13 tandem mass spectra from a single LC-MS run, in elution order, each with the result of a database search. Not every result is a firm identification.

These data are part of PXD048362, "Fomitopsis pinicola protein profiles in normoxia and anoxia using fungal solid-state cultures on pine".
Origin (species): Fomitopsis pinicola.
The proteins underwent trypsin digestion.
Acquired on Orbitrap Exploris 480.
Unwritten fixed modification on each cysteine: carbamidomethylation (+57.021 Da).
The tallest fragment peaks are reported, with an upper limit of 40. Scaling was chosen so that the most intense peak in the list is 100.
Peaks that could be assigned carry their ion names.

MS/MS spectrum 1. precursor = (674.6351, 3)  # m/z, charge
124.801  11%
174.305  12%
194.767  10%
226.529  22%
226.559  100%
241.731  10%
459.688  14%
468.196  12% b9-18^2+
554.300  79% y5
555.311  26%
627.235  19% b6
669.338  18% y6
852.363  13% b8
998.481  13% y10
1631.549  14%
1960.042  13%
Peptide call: SDHGETPQTANGSADPNAPR 90%
Monoisotopic mass: 2020.8835 Da
Bonds covered: 5 of 19
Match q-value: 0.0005

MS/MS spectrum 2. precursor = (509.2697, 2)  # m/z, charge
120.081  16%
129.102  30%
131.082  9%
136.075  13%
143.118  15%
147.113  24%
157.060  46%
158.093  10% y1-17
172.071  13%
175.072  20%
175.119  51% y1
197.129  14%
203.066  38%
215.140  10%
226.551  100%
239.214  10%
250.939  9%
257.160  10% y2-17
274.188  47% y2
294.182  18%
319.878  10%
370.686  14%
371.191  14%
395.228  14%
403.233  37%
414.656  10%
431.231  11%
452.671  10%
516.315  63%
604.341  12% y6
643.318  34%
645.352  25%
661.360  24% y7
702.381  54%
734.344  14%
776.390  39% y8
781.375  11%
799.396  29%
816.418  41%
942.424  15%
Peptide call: AAVDGGVSSVR 99%
Monoisotopic mass: 1016.5251 Da
Bonds covered: 5 of 10
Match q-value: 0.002
Probable co-eluting peptide: SDNGEIEVR (2+), giving b2 203.066, y3 403.233, y4 516.315, y5 645.352, y6 702.381, y7 816.418

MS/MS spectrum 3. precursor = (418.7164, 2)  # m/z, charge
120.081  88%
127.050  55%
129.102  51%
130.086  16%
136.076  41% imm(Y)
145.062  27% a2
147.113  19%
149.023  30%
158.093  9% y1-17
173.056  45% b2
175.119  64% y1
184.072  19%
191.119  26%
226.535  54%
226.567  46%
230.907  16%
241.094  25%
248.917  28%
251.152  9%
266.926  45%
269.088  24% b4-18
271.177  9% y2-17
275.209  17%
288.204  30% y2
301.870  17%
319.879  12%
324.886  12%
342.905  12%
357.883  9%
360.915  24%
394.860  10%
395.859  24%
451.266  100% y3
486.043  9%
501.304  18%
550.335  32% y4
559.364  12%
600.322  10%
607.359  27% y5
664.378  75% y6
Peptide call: GDGGVYLR 99%
Monoisotopic mass: 835.4188 Da
Bonds covered: 6 of 7
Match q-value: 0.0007

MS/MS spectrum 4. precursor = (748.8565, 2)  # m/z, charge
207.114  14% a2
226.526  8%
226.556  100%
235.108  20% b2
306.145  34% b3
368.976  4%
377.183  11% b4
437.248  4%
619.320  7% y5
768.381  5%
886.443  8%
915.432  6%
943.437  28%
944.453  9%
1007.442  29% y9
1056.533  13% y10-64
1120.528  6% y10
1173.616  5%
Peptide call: SFAALGTDDTPM[Oxidation]VR 90%
Monoisotopic mass: 1495.6977 Da
Bonds covered: 5 of 13
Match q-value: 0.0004

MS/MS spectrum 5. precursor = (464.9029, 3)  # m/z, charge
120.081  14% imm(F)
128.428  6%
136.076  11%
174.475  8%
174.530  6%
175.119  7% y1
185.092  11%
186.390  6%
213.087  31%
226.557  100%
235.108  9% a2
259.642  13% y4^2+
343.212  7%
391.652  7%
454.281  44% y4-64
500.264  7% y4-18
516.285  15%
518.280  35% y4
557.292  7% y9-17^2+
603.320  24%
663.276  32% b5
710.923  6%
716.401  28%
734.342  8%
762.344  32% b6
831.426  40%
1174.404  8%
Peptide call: DFERDVIPM[Oxidation]VR 90%
Monoisotopic mass: 1391.6867 Da
Bonds covered: 4 of 10
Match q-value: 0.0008

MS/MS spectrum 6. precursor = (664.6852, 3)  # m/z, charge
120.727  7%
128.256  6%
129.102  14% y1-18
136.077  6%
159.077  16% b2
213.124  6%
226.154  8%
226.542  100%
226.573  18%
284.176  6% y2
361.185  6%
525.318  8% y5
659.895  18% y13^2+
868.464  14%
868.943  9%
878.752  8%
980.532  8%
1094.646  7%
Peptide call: TGVEGDDPKLGDALVAGLHK 60%

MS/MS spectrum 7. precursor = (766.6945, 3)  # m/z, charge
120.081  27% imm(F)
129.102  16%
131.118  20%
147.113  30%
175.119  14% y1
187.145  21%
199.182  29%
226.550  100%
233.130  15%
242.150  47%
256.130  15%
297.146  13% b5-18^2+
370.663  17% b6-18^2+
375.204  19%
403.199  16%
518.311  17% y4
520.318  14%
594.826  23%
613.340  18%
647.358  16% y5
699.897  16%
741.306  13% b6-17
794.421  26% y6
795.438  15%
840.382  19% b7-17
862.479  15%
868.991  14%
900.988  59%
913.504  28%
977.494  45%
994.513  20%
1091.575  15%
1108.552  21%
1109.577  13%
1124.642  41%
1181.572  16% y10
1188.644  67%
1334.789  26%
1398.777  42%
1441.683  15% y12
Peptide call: QFTPHM[Oxidation]VPYGDNTFELVMR 90%
Monoisotopic mass: 2297.0609 Da
Bonds covered: 6 of 18
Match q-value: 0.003
Probable co-eluting peptide: IITHPNFNGNTLDNDIM[Oxidation]LIK (3+), giving y1 147.113, y4 520.318, y8 977.494, b9 994.513, b10 1108.552

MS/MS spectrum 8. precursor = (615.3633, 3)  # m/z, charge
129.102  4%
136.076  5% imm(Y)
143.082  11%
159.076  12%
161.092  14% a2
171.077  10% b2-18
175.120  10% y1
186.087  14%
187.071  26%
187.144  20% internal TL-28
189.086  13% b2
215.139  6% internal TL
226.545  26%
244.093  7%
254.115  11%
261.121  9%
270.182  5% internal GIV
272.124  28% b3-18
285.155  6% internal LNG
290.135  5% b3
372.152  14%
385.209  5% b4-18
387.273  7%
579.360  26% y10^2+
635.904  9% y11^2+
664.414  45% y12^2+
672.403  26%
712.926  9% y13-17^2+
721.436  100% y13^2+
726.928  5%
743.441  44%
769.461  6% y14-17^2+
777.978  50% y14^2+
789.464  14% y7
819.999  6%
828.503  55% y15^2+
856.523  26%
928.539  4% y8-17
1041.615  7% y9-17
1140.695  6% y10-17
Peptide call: STTLNGIVIRPALLYGR 99%
Monoisotopic mass: 1843.0680 Da
Bonds covered: 8 of 16
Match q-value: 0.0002

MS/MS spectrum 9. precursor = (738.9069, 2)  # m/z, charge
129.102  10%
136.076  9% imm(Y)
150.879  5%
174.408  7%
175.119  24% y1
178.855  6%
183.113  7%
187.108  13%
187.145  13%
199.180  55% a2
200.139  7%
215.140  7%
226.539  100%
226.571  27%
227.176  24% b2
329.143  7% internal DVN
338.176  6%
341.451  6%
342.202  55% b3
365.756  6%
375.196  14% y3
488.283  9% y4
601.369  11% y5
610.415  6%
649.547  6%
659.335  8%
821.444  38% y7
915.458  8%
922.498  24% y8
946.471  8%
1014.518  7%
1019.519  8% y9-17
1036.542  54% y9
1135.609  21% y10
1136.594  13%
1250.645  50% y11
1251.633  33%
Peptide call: LLDVNTGYLLAER 99%
Monoisotopic mass: 1475.7984 Da
Bonds covered: 9 of 12
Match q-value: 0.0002

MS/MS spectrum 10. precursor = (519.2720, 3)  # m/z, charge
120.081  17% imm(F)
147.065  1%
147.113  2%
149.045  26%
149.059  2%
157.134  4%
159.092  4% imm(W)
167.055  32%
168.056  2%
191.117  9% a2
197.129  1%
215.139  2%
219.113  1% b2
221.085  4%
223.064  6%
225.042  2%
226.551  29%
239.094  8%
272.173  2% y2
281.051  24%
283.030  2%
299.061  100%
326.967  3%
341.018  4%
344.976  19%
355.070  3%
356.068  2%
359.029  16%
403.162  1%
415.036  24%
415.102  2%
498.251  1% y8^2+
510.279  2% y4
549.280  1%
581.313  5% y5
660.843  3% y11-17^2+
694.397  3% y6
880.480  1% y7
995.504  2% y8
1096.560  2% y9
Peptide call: AFQLTDWLAHTPR 90%
Monoisotopic mass: 1554.7943 Da
Bonds covered: 8 of 12
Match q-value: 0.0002

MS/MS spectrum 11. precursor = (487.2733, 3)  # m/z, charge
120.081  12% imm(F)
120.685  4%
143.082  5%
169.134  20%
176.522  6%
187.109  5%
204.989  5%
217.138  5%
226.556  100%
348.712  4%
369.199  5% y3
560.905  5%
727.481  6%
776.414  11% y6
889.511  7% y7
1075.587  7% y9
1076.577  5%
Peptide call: STPVSVLFFLHGR 90%
Monoisotopic mass: 1458.7983 Da
Bonds covered: 4 of 12
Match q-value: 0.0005

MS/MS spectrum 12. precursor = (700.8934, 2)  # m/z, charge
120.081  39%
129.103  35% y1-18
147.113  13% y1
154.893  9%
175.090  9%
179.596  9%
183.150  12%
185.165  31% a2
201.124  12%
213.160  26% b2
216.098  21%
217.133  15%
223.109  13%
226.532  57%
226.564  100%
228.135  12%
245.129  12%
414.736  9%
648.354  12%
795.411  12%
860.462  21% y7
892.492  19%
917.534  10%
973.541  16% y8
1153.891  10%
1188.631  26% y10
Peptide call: LVSQIGWDELLK 90%
Monoisotopic mass: 1399.7711 Da
Bonds covered: 4 of 11
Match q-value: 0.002

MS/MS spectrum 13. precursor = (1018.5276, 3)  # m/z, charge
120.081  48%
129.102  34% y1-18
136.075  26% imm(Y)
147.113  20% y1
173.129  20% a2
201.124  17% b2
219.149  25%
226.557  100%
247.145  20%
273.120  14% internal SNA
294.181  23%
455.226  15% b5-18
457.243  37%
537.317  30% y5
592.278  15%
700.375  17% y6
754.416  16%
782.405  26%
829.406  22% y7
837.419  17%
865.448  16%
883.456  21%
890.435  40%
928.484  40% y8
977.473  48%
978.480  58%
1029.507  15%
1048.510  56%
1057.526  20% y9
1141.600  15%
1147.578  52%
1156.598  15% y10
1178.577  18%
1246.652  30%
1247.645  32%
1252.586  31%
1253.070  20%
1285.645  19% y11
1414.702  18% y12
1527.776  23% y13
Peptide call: SISNALLVELNDGTVLEEVEVEYPVGHK 90%
Monoisotopic mass: 3052.5605 Da
Bonds covered: 11 of 27
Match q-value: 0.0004